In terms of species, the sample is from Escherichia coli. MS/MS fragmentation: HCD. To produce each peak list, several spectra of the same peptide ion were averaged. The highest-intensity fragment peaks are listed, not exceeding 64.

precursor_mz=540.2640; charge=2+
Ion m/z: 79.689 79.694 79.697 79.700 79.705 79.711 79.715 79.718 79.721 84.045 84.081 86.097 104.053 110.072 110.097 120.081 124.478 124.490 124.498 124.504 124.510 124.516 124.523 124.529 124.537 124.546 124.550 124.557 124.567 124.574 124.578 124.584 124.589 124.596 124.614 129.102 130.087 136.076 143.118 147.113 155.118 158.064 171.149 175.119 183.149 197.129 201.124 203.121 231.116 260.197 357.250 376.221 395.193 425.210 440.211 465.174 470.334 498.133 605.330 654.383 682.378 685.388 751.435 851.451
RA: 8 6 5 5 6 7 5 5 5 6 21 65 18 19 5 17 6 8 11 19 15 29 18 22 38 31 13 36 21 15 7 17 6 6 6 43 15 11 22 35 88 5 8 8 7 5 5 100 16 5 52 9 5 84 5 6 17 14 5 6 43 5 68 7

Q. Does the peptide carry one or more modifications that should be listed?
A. Yes, it carries phosphorylation on S4.

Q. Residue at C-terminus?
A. Residue: lysine (K).

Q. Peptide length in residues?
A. Residues: 9.

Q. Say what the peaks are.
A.
mz,ion
147.113,y1
260.197,y2
357.250,y3
470.334,y4
425.210,y7^2
231.116,b2
129.102,y1-H2O
130.087,y1-NH3
654.383,y6-H3PO4
751.435,y7-H3PO4
376.221,y7-H3PO4^2
203.121,a2
84.081,imm K-NH3
86.097,imm L/I
104.053,imm M

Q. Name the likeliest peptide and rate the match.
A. VMPS[Phospho]DIPLK
Probability correct: 99%

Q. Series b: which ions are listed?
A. b2.

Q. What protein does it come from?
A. Fe(2+) transporter FeoB (feoB, P33650), residues 191 to 199.

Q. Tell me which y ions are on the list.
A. y1, y2, y3, y4 and y7.